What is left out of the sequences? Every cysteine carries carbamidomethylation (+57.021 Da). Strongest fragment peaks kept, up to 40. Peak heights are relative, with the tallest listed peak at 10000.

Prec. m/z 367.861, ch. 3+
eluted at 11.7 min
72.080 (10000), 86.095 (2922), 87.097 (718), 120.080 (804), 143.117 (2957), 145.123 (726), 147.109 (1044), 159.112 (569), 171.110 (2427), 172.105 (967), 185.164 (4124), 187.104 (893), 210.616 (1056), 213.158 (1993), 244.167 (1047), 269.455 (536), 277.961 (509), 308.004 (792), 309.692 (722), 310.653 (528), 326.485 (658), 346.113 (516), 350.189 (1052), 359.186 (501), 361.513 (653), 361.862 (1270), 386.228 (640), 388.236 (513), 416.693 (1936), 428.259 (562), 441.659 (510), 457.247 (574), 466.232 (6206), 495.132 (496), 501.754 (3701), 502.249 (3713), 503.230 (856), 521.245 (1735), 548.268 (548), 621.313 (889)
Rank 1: VAVDAEEGRR (99%)
Calculated mass: 1100.5574 Da
Bond coverage: 5 of 9
Order not shown by the fragments: A5-E7, G8-R10
Explained peaks:
immonium V: 72.080
a2: 143.117
b2: 171.110
y6^2+: 359.186
parent-H2O^3+: 361.862
y3: 388.236
y7^2+: 416.693
y8^2+: 466.232
y9^2+: 501.754

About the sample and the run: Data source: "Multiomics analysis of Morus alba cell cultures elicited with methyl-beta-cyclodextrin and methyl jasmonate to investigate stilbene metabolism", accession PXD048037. The sample originates from Morus alba. Conditions of this sample: material: suspension culture cells; extract: total protein, phenol extraction, tryptic digest. Proteolysis: trypsin. Note that the data were acquired on 6550 iFunnel Q-TOF LC/MS with CID fragmentation.